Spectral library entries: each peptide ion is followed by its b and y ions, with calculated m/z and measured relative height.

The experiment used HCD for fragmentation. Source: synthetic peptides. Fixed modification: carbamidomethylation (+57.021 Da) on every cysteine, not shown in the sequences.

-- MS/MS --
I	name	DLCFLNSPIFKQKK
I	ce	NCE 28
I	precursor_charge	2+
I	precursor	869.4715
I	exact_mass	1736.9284
147.113 -> I=100 y1
229.118 -> I=29 b2
275.208 -> I=32 y2
389.149 -> I=99 b3
403.266 -> I=31 y3
536.217 -> I=43 b4
678.430 -> I=33 y5
755.416 -> I=84 y12(2+)
888.567 -> I=75 y7
975.599 -> I=73 y8
1089.641 -> I=69 y9
1202.726 -> I=39 y10
1349.794 -> I=40 y11

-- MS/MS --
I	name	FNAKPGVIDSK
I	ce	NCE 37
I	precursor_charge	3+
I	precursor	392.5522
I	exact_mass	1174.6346
147.113 -> I=34 y1
175.090 -> I=7 y3(2+)
234.145 -> I=100 y2
262.119 -> I=16 b2
333.156 -> I=3 b3
349.172 -> I=46 y3
358.203 -> I=7 y7(2+)
462.256 -> I=29 y4
515.272 -> I=1 b10(2+)
561.324 -> I=7 y5
615.325 -> I=1 b6
618.346 -> I=20 y6
714.393 -> I=1 b7
715.398 -> I=57 y7
843.493 -> I=2 y8

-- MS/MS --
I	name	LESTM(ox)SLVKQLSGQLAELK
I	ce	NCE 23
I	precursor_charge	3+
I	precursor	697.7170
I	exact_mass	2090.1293
147.113 -> I=6 y1
243.134 -> I=47 b2
260.197 -> I=7 y2
330.166 -> I=5 b3
389.239 -> I=4 y3
423.240 -> I=1 y8(2+)
431.214 -> I=1 b4
460.277 -> I=4 y4
479.782 -> I=1 y9(2+)
543.811 -> I=2 y10(2+)
567.297 -> I=11 b10(2+)
573.361 -> I=3 y5
607.859 -> I=14 y11(2+)
623.839 -> I=16 b11(2+)
657.393 -> I=6 y12(2+)
667.355 -> I=7 b12(2+)
695.866 -> I=2 b13(2+)
701.419 -> I=2 y6
713.935 -> I=3 y13(2+)
757.451 -> I=8 y14(2+)
758.441 -> I=18 y7
759.895 -> I=3 b14(2+)
778.365 -> I=3 b7
816.437 -> I=3 b15(2+)
830.969 -> I=7 y15(2+)
845.473 -> I=39 y8
851.956 -> I=3 b16(2+)
877.434 -> I=7 b8
881.493 -> I=7 y16(2+)
916.477 -> I=10 b17(2+)
925.009 -> I=100 y17(2+)
958.557 -> I=9 y9
989.530 -> I=17 y18(2+)
1005.529 -> I=3 b9
1086.615 -> I=3 y10
1133.587 -> I=3 b10

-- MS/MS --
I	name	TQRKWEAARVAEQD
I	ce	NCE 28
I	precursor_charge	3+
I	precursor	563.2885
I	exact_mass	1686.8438
134.045 -> I=28 y1
230.114 -> I=3 b2
257.658 -> I=2 b4(2+)
262.103 -> I=12 y2
350.698 -> I=12 b5(2+)
386.215 -> I=2 b3
391.146 -> I=2 y3
415.219 -> I=20 b6(2+)
450.738 -> I=8 b7(2+)
462.183 -> I=1 y4
486.257 -> I=3 b8(2+)
514.310 -> I=9 b4
561.251 -> I=1 y5
564.307 -> I=8 b9(2+)
587.778 -> I=1 y10(2+)
613.841 -> I=7 b10(2+)
649.360 -> I=24 b11(2+)
700.389 -> I=5 b5
713.881 -> I=100 b12(2+)
717.353 -> I=2 y6
729.876 -> I=4 y12(2+)
777.910 -> I=48 b13(2+)
788.390 -> I=6 y7
793.905 -> I=1 y13(2+)
829.432 -> I=1 b6
859.427 -> I=9 y8
988.469 -> I=4 y9
1174.549 -> I=1 y10

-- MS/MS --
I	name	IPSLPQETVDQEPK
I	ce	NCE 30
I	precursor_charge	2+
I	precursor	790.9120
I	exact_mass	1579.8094
147.113 -> I=3 y1
211.144 -> I=10 b2
244.166 -> I=30 y2
298.176 -> I=40 b3
373.208 -> I=1 y3
411.260 -> I=17 b4
501.267 -> I=13 y4
537.259 -> I=1 y9(2+)
585.786 -> I=50 y10(2+)
616.294 -> I=7 y5
636.372 -> I=1 b6
642.328 -> I=10 y11(2+)
715.362 -> I=4 y6
734.370 -> I=50 y13(2+)
765.414 -> I=1 b7
816.410 -> I=9 y7
866.462 -> I=1 b8
945.452 -> I=9 y8
965.530 -> I=1 b9
1073.511 -> I=5 y9
1080.557 -> I=4 b10
1170.564 -> I=100 y10
1208.616 -> I=2 b11
1283.648 -> I=5 y11
1337.658 -> I=3 b12
1370.680 -> I=13 y12
1467.733 -> I=2 y13

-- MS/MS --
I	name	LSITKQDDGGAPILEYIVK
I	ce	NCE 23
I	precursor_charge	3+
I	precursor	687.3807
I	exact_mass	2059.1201
147.113 -> I=2 y1
201.123 -> I=4 b2
246.181 -> I=1 y2
314.207 -> I=1 b3
359.265 -> I=1 y3
382.731 -> I=1 y6(2+)
393.721 -> I=1 b7(2+)
415.255 -> I=2 b4
451.235 -> I=1 b8(2+)
479.746 -> I=1 b9(2+)
487.800 -> I=100 y8(2+)
508.256 -> I=8 b10(2+)
522.329 -> I=2 y4
523.318 -> I=3 y9(2+)
543.350 -> I=1 b5
543.775 -> I=14 b11(2+)
580.340 -> I=1 y11(2+)
592.301 -> I=2 b12(2+)
648.843 -> I=2 b13(2+)
651.371 -> I=4 y5
671.409 -> I=1 b6
705.385 -> I=1 b14(2+)
759.396 -> I=1 y14(2+)
764.455 -> I=10 y6
769.907 -> I=1 b15(2+)
786.436 -> I=1 b7
823.443 -> I=1 y15(2+)
851.438 -> I=1 b16(2+)
873.967 -> I=4 y16(2+)
877.539 -> I=4 y7
901.463 -> I=1 b8
907.980 -> I=1 b17(2+)
930.509 -> I=7 y17(2+)
957.515 -> I=1 b18(2+)
958.484 -> I=1 b9
974.025 -> I=5 y18(2+)
974.592 -> I=40 y8
1015.505 -> I=5 b10
1045.629 -> I=1 y9
1086.543 -> I=28 b11
1102.651 -> I=1 y10
1159.672 -> I=1 y11

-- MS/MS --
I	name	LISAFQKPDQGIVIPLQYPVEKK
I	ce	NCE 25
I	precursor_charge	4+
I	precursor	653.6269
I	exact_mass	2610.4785
147.113 -> I=1 y1
227.175 -> I=53 b2
275.208 -> I=3 y2
300.689 -> I=1 y5(2+)
314.207 -> I=7 b3
382.221 -> I=1 y6(2+)
385.245 -> I=2 b4
446.250 -> I=1 y7(2+)
502.792 -> I=1 y8(2+)
532.313 -> I=1 b5
551.319 -> I=37 y9(2+)
564.806 -> I=1 b10(2+)
593.317 -> I=2 b11(2+)
600.372 -> I=8 y5
607.861 -> I=9 y10(2+)
608.680 -> I=1 y16(3+)
649.859 -> I=7 b12(2+)
651.379 -> I=3 y17(3+)
657.395 -> I=4 y11(2+)
660.372 -> I=1 b6
694.065 -> I=3 y18(3+)
699.393 -> I=3 b13(2+)
713.937 -> I=1 y12(2+)
742.448 -> I=2 y13(2+)
743.088 -> I=13 y19(3+)
755.935 -> I=2 b14(2+)
763.435 -> I=5 y6
766.767 -> I=9 y20(3+)
795.777 -> I=100 y21(3+)
806.477 -> I=1 y14(2+)
833.472 -> I=4 y22(3+)
891.493 -> I=3 y7
912.517 -> I=5 y16(2+)
976.564 -> I=1 y17(2+)
1004.578 -> I=1 y8
1101.630 -> I=28 y9
1104.625 -> I=1 b20(2+)
1185.626 -> I=1 b11
1214.714 -> I=2 y10
1313.783 -> I=2 y11
1397.779 -> I=1 b13
1510.863 -> I=1 b14

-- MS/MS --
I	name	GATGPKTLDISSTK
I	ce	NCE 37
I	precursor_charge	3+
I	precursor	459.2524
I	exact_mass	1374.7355
129.066 -> I=31 b2
147.113 -> I=48 y1
230.114 -> I=7 b3
248.160 -> I=48 y2
335.193 -> I=39 y3
422.225 -> I=100 y4
496.785 -> I=3 y9(2+)
512.283 -> I=6 b6
535.309 -> I=40 y5
545.311 -> I=7 y10(2+)
573.822 -> I=8 y11(2+)
613.330 -> I=21 b7
615.322 -> I=5 b13(2+)
624.346 -> I=8 y12(2+)
650.336 -> I=40 y6
726.414 -> I=3 b8
763.420 -> I=17 y7
841.441 -> I=17 b9
864.467 -> I=29 y8
992.562 -> I=8 y9

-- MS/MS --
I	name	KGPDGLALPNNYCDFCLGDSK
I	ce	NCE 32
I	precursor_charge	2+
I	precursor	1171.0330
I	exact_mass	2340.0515
147.113 -> I=6 y1
186.124 -> I=1 b2
234.145 -> I=48 y2
349.172 -> I=9 y3
398.203 -> I=32 b4
406.193 -> I=30 y4
455.225 -> I=6 b5
519.277 -> I=19 y5
568.309 -> I=24 b6
620.820 -> I=4 b12(2+)
639.346 -> I=33 b7
679.308 -> I=24 y6
752.430 -> I=100 b8
758.348 -> I=4 b14(2+)
795.322 -> I=2 y13(2+)
826.376 -> I=31 y7
849.483 -> I=3 b9
941.403 -> I=12 y8
963.526 -> I=5 b10
1077.569 -> I=7 b11
1101.434 -> I=17 y9
1240.632 -> I=6 b12
1264.497 -> I=9 y10
1378.540 -> I=5 y11
1492.583 -> I=4 y12
1515.690 -> I=8 b14
1589.636 -> I=64 y13
1702.720 -> I=9 y14
1773.757 -> I=6 y15
1935.873 -> I=4 b17
1943.863 -> I=6 y17